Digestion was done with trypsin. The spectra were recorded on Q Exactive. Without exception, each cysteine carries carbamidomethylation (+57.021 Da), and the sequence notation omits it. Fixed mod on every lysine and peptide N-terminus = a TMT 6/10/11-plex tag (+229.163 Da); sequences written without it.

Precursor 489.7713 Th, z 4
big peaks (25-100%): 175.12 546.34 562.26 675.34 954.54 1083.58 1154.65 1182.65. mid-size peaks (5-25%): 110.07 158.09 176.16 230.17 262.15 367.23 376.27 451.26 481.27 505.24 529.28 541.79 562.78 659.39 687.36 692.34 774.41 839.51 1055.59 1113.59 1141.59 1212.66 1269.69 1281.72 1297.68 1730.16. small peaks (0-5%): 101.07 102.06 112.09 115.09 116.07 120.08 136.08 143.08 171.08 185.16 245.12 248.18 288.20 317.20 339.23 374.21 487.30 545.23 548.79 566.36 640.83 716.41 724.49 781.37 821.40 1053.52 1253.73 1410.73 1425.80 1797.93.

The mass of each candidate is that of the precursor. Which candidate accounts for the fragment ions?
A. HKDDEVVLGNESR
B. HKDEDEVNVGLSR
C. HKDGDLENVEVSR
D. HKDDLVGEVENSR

Best fit: A
Matched fragment ions of the b and y series: 13 for A, 6 for B, 5 for C and 7 for D.

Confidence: 0.99
Peak labels: 102.06: immonium E; 110.07: immonium H; 112.09: immonium R-NH3; 158.09: y1-NH3; 175.12: y1; 230.17: intact tag; 245.12: y2-NH3; 262.15: y2; 339.23: a1; 367.23: b1; 505.24: y4; 545.23: y5-NH3; 562.26: y5; 675.34: y6; 724.49: b2; 774.41: y7; 839.51: b3; 954.54: b4; 1055.59: a5; 1083.58: b5; 1154.65: a6; 1182.65: b6; 1253.73: a7; 1281.72: b7